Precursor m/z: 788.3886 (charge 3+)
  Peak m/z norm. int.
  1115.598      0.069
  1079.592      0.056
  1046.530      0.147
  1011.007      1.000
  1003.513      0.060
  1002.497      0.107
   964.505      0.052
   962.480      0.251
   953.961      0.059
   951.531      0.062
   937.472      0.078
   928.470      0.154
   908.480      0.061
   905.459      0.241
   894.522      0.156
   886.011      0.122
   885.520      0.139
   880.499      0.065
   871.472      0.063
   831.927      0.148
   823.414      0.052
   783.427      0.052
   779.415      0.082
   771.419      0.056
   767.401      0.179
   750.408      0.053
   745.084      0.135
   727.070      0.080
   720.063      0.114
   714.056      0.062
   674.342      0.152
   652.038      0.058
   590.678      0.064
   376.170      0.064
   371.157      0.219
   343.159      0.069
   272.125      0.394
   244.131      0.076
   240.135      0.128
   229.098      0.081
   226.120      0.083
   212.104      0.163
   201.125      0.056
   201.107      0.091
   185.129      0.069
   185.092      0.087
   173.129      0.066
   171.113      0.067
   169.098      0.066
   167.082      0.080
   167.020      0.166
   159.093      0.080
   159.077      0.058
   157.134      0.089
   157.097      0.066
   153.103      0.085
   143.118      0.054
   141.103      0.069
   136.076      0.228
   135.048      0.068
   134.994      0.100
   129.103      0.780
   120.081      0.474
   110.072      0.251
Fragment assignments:
- 767.401: y13^2
- 831.927: y14^2
- 905.459: y15^2
- 962.480: y16^2
- 1011.007: y17^2
- 1046.530: y18^2
- 272.125: b3
- 343.159: b4
- 823.414: y14-NH3^2
- 953.961: y16-NH3^2
- 1002.497: y17-NH3^2
- 964.505: b18-H2O^2
- 244.131: a3
- 129.103: VG-CO internal
- 141.103: AP-CO internal
- 143.118: VA-CO internal
- 157.097: VG internal
- 169.098: AP internal
- 171.113: VA internal
- 173.129: TV-CO internal
- 201.125: TV internal
- 212.104: PN internal
- 110.072: immonium H
- 120.081: immonium F
Peptide call: GDVAPNFEANTTVGRIRFHDF, probability 0.90
Mods: none | Molecular formula: C105H155N31O32 | Calculated mass: 2362.1454 Da | Precursor error: -0.6 ppm | Bond coverage: 6 of 20 | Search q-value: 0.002 | From protein: Peroxiredoxin-6 (PRDX6, P30041) | Protein positions: 8-28 | Observed mass: 2362.144 Da | Stretches of unproven order: G1-V3, A9-F21

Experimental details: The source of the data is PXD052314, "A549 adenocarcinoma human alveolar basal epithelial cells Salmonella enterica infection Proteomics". Organisms in this study: Escherichia coli and Homo sapiens. Sample conditions: strain: A549; material: cells. These are peptides measured without any protease digest. Instrument: Orbitrap Exploris 480; fragmentation: HCD.